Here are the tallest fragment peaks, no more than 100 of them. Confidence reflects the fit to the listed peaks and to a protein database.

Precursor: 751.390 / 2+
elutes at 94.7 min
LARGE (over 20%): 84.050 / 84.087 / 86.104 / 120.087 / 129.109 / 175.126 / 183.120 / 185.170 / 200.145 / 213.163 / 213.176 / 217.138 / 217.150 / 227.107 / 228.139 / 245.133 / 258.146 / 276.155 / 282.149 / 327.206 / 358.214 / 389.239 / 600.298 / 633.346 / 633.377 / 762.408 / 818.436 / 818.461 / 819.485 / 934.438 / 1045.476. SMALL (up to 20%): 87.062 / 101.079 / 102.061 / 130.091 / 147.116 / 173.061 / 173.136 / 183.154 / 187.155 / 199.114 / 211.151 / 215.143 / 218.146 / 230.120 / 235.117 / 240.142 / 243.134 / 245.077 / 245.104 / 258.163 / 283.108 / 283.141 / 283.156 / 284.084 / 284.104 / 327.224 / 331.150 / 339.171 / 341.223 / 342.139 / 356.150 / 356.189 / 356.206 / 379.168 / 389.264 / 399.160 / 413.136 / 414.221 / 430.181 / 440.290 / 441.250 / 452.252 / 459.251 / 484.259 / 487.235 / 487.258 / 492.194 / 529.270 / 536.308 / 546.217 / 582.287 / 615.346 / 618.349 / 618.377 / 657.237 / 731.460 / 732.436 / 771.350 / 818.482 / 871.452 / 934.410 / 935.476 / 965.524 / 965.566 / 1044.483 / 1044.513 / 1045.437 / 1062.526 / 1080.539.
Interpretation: VLNLQGDEPFLEK (confidence 99%)
Modified residues: none
Formula: C68H108N16O22
Theoretical neutral mass: 1500.7824 Da
Explained intensity: 29%
Cleavages seen: 10 of 12
Protein match: 3-deoxy-manno-octulosonate cytidylyltransferase (kdsB, O25016)
Residues: 89-101
Residues whose order the peaks leave open: V1-L2, G6-D7
Identified fragments: 147.116 = y1, 276.155 = y2, 389.239 = y3, 536.308 = y4, 633.346 = y5, 762.408 = y6, 934.438 = y8, 1062.526 = y9, 213.163 = b2, 327.206 = b3, 440.290 = b4, 130.091 = y1-NH3, 258.146 = y2-H2O, 615.346 = y5-H2O, 1044.513 = y9-H2O, 1045.476 = y9-NH3, 185.170 = a2, 341.223 = int LNL, 358.214 = int PFL, 399.160 = int GDEP, 487.258 = int EPFL

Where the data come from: Conditions of this sample: organism: Helicobacter pylori. Proteolytic enzyme: trypsin.